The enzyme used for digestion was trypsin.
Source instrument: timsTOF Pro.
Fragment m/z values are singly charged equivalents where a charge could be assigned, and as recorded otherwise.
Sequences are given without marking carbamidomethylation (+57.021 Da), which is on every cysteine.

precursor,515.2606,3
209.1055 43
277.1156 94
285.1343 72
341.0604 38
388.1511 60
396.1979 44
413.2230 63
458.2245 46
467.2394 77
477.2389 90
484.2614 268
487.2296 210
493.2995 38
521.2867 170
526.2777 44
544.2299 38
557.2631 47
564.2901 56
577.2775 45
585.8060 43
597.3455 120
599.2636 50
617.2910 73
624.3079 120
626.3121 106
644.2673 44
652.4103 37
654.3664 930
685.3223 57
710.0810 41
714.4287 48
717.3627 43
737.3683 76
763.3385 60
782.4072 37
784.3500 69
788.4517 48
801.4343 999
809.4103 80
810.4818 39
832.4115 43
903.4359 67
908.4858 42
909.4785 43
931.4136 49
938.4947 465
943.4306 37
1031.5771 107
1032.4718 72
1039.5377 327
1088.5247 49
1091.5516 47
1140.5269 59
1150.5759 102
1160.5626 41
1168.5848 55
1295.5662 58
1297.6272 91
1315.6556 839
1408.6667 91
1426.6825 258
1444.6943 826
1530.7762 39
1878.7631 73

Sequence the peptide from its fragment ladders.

Precursor neutral mass is 1542.760 Da (m/z 515.2606, charge state 3+).

y ladder, starting at 19.018 for water plus a proton, read from the C-terminus:
y(n) 413.2230: +394.2052 = a gap, left open
y(n) 484.2614: +71.0384 = A
y(n) 597.3455: +113.0841 = L/I
y(n) 654.3664: +57.0209 = G
y(n) 801.4343: +147.0679 = F
y(n) 938.4947: +137.0604 = H
y(n) 1039.5377: +101.0430 = T
y(n) 1168.5848: +129.0471 = E
y(n) 1315.6556: +147.0708 = F
y(n) 1444.6943: +129.0387 = E
Step from the last y ion to MH+: 99.07 = V

Partial sequence: VEFETHFGLA<gap 394.2052>. L is written for L/I.

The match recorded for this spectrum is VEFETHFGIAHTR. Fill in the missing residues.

Gap 394.2052 -> HTR (394.208)
The peptide's calculated mass is 1542.758 Da.

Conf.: confident
Annotation: y3 at 413.2230, y4 at 484.2614, y5 at 597.3455, y6 at 654.3664, y7 at 801.4343, y8 at 938.4947, y9 at 1039.5377, y10 at 1168.5848, y11 at 1315.6556, y12 at 1444.6943, b12(2+) at 685.3223, y3-NH3 at 396.1979, y4-NH3 at 467.2394, y10-H2O at 1150.5759, y11-H2O at 1297.6272, y12-H2O at 1426.6825, b10-H2O(2+) at 557.2631, internal EF at 277.1156, internal HF at 285.1343